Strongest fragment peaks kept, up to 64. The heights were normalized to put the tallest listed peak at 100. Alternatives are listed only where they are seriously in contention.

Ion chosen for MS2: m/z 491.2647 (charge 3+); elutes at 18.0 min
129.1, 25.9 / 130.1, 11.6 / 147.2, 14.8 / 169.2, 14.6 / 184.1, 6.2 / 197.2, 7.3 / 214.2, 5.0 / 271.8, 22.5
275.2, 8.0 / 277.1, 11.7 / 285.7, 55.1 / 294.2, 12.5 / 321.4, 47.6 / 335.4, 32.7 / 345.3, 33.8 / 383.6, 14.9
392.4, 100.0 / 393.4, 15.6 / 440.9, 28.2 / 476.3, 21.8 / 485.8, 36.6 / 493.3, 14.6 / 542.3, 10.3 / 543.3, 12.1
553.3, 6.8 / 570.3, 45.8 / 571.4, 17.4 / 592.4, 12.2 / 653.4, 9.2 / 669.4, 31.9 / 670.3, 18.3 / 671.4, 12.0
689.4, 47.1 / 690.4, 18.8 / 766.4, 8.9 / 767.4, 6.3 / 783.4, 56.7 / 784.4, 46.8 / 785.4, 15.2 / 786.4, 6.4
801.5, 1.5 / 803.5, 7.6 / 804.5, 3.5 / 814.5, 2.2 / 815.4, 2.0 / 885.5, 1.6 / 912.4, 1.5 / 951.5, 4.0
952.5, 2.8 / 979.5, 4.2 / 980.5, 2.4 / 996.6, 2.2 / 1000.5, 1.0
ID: HRFEVNPVW[Dioxidation]KK, 90%
Modified residues: dioxidation on W9
Formula: C68H102N20O17
Theoretical neutral mass: 1470.7732 Da
Error: -0.6 ppm
Backbone bonds with an ion: 8 of 10
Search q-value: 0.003
Source protein: CTP synthase 1 (CTPS1, P17812)
Taxon: Homo sapiens
Order not shown by the fragments: H1-R2, F3-E4
Fragment assignments:
m/z 129.1: y1-18
m/z 147.2: y1
m/z 275.2: y2
m/z 285.7: b4(2+)
m/z 294.2: b2
m/z 335.4: b5(2+)
m/z 345.3: y5(2+)
m/z 392.4: b6(2+)
m/z 440.9: b7(2+)
m/z 476.3: y3-17
m/z 493.3: y3
m/z 542.3: a4
m/z 553.3: b4-17
m/z 570.3: b4
m/z 571.4: b4 13C
m/z 592.4: y4
m/z 669.4: b5
m/z 670.3: b5 13C
m/z 689.4: y5
m/z 690.4: y5 13C
m/z 766.4: b6-17
m/z 783.4: b6
m/z 803.5: y6
m/z 804.5: y6 13C
m/z 979.5: b8
m/z 980.5: b8 13C

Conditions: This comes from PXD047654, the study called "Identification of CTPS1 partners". The sample is from Homo sapiens. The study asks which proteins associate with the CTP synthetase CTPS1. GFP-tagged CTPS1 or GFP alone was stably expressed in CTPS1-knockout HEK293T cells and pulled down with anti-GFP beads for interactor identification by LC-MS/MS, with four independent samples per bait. Experimental condition: strain: HEK293T; material: cells; extract: GFP-Trap immunoprecipitate, on-bead tryptic digest. Proteins were proteolysed with trypsin. Acquisition details: instrument Orbitrap Fusion, fragmentation HCD. Fragments were measured at unit resolution, so match them within 0.5 m/z.